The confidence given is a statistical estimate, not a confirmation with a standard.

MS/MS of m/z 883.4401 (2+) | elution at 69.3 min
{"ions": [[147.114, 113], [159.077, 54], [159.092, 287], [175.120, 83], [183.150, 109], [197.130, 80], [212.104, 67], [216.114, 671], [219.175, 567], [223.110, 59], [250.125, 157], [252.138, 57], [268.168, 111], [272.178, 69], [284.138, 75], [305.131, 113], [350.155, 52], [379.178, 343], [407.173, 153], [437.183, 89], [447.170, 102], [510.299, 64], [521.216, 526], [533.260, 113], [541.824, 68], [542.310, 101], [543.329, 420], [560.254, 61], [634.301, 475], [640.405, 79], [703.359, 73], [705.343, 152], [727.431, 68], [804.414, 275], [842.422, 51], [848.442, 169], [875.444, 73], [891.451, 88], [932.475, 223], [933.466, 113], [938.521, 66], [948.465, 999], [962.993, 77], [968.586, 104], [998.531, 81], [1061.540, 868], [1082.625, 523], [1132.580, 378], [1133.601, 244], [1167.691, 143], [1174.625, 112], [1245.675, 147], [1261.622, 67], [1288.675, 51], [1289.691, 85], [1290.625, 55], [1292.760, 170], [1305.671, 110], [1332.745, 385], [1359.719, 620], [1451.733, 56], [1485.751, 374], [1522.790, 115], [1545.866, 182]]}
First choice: (cam)-WYNLAIGSTC(cam)PWLK (prob. 0.90)
Modifications: carbamidomethylation on the N-terminus and carbamidomethylation on C10; Formula: C83H120N20O21S; Precursor mass error: -0.1 ppm; Cleavages seen: 11 of 13; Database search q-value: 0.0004; Source protein: Protein AMBP (AMBP, P02760); Residues: 44-57; Protein's organism: Homo sapiens
Labelled peaks: 147.114 (y1); 543.329 (y4); 703.359 (y5); 804.414 (y6); 891.451 (y7); 948.465 (y8); 1061.540 (y9); 1132.580 (y10); 1245.675 (y11); 1359.719 (y12); 1522.790 (y13); 407.173 (b2); 521.216 (b3); 634.301 (b4); 705.343 (b5); 875.444 (b7); 216.114 (a1); 379.178 (a2); 284.138 (PW internal); 159.092 (immonium W)

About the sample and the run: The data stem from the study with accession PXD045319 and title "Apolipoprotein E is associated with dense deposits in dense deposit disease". Sample organism: Homo sapiens. Recorded for this sample: material: laser-microdissected glomeruli (FFPE kidney biopsy); clinical group: dense deposit disease. Protease: trypsin.